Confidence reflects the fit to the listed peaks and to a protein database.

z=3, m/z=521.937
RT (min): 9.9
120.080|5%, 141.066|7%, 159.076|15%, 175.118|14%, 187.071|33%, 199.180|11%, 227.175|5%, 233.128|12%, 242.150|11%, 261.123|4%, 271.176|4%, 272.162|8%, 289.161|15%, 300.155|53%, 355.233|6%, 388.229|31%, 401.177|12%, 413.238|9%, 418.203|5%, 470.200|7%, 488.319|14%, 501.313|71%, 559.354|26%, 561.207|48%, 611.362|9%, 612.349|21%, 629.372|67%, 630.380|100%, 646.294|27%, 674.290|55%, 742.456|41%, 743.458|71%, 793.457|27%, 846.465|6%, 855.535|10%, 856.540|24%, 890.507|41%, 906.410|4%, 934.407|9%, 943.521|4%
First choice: REDC[Carbamidomethyl]LPYAATVLR - 99%
Calculated monoisotopic mass: 1562.7875 Da | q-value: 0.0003 | Order taken from the database: R1-D3, T10-L12
Matched peaks: [(674.290, "b5"), (561.207, "b4"), (890.507, "y8"), (388.229, "y7-H2O++"), (646.294, "a5"), (793.457, "y7"), (559.354, "y5"), (175.118, "y1"), (488.319, "y4"), (401.177, "b3"), (934.407, "b7"), (272.162, "internal ATV"), (271.176, "y2-NH3"), (906.410, "a7")]

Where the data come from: Digestion of the proteins employed trypsin. Note that the instrument was Orbitrap Fusion Lumos.